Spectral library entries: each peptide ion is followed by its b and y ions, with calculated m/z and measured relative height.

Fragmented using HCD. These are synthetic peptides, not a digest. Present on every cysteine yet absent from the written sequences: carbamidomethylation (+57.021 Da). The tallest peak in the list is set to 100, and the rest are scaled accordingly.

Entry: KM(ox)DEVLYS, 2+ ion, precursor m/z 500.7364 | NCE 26
106.050 / 11 y1
269.113 / 33 y2
366.683 / 2 b6^2
382.197 / 1 y3
448.215 / 2 b7^2
520.207 / 2 b4
619.276 / 25 b5
732.360 / 100 b6
895.423 / 15 b7

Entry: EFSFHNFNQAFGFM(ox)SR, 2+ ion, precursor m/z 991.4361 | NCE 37
175.119 / 100 y1
262.151 / 69 y2
277.118 / 78 b2
364.150 / 56 b3
409.186 / 16 y3
511.219 / 9 b4
576.249 / 9 b9^2
613.276 / 41 y5
648.278 / 69 b5
736.330 / 19 y12^2
760.345 / 31 y6
762.321 / 53 b6
831.382 / 34 y7
909.389 / 19 b7
959.440 / 22 y8
1023.432 / 16 b8
1073.483 / 22 y9
1151.490 / 16 b9
1220.552 / 28 y10
1222.528 / 12 b10
1334.595 / 25 y11

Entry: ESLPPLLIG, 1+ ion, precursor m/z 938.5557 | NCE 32
302.207 / 1 y3
330.166 / 2 b3
512.344 / 5 y5
524.271 / 2 b5
609.397 / 100 y6
637.356 / 8 b6
750.440 / 14 b7
863.524 / 3 b8

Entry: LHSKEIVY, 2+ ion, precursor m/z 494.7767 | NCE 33
182.081 / 80 y1
251.150 / 100 b2
281.150 / 27 y2
298.164 / 8 b5^2
338.182 / 13 b3
354.706 / 21 b6^2
404.240 / 9 b7^2
438.235 / 34 y7^2
466.277 / 7 b4
595.320 / 46 b5
708.404 / 50 b6
738.403 / 18 y6
807.472 / 21 b7
875.462 / 4 y7